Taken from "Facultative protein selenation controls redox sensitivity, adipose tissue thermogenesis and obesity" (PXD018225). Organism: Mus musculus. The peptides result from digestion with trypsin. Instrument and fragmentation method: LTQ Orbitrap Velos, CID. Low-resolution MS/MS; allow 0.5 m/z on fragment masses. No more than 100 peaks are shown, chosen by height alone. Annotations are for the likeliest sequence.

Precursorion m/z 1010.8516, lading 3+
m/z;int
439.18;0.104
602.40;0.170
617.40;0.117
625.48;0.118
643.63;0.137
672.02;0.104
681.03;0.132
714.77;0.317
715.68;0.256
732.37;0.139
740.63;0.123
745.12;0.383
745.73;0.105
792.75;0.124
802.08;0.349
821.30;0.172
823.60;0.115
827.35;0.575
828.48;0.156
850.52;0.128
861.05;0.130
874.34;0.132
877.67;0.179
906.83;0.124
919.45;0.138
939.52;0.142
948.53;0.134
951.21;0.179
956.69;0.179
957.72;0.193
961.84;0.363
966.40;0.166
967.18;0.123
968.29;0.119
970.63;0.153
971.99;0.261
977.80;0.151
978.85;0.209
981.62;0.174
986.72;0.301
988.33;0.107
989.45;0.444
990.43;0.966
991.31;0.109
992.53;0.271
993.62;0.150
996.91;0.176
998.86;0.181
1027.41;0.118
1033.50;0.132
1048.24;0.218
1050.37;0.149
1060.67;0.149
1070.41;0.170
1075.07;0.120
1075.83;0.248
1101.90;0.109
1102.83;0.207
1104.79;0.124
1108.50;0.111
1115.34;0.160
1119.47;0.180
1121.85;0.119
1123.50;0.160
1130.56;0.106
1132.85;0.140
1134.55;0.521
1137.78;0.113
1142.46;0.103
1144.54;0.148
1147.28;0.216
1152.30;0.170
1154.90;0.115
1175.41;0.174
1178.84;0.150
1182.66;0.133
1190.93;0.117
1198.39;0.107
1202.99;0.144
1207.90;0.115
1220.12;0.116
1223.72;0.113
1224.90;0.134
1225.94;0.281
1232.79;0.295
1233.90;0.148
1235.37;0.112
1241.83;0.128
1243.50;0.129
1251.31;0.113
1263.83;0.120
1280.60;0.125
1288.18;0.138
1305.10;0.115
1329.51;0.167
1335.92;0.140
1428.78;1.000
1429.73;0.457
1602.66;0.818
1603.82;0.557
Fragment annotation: y11++ at 714.77; b10++ at 745.12; b11++ at 802.08; y6+ at 827.35; y6+ 13C at 828.48; b12++ at 850.52; b7+ at 874.34; b14++ at 956.69; y7+ at 990.43; y7+ 13C at 991.31; y8+ at 1119.47; b21++ or y11+ at 1428.78; b11+ at 1602.66; b11+ 13C at 1603.82
Matches:
  C(+125.05)QFGPTDK(+229.16)EEIPVLEYPLQQWR (prob. 99%)
Molecular formula: C136[13C]4H209N32[15N]O40S
Theoretical neutral mass: 3029.5160 Da
Precursor mass error: +5.6 ppm
Matched intensity: 29%
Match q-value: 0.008
Protein: Peroxisomal acyl-coenzyme A oxidase 3 (Acox3, Q9EPL9)
Protein's organism: Mus musculus